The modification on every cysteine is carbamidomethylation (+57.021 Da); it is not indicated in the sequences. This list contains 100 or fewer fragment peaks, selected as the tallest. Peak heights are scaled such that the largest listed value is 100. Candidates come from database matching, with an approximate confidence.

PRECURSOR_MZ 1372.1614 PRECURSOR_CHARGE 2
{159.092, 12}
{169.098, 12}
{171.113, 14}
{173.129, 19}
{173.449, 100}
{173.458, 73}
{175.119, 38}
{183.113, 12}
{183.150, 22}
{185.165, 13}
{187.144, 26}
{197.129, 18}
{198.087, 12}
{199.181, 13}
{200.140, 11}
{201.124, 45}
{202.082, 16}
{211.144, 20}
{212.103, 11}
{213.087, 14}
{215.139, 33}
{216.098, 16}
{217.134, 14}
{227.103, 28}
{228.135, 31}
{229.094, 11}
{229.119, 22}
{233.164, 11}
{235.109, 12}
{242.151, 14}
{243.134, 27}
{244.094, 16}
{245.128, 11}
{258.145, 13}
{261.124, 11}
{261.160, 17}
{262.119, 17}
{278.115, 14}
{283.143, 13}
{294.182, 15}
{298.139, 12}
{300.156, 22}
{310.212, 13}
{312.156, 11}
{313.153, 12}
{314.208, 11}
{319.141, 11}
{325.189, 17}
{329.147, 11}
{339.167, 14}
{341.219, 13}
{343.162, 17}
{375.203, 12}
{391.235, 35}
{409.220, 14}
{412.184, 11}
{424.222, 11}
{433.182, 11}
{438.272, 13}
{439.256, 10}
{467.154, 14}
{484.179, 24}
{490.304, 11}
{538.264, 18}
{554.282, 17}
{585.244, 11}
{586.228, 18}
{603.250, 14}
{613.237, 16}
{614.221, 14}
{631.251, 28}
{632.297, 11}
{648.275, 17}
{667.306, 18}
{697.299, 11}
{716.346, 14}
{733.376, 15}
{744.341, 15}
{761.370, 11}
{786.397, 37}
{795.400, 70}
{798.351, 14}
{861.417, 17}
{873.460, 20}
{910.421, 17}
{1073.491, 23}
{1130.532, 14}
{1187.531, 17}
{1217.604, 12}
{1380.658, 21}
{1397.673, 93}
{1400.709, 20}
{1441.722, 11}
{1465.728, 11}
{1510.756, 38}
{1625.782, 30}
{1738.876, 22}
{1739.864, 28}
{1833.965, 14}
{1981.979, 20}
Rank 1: SGAGNNFLGWLDLPINYDKEEFSR selected as M+1 (prob. 85%) / something unlisted (prob. 15%)
Monoisotopic mass: 2741.3085 Da | Residues whose order the peaks leave open: S1-A3, G4-F7, G9-W10, P14-I15, F22-S23
Fragment ions: imm W at 159.092, y1 at 175.119, b3-H2O at 198.087, b3 at 216.098, PIN internal at 325.189, NFL internal at 375.203, y3 at 409.220, GNNF internal at 433.182, LPIN internal at 438.272, LDLP internal at 439.256, b6-NH3 at 484.179, y4 at 538.264, b7-NH3 at 631.251, b7 at 648.275, y5 at 667.306, y6 at 795.400, y14-NH3++ at 861.417, y7 at 910.421, y8 at 1073.491, y9 at 1187.531, y11 at 1397.673, y12 at 1510.756, y13 at 1625.782, y14 at 1738.876, y16 at 1981.979

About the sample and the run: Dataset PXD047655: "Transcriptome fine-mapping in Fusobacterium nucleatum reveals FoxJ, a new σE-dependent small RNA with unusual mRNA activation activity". Source species: Fusobacterium nucleatum subsp. nucleatum ATCC 23726. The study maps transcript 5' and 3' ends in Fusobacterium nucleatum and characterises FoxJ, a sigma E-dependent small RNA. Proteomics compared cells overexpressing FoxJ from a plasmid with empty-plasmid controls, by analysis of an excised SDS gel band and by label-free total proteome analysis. Sample details: strain: ATCC 23726; material: cells; genome: NZ_CP028109.1. Digestion was done with trypsin. Recorded with HCD fragmentation (instrument: Orbitrap Fusion).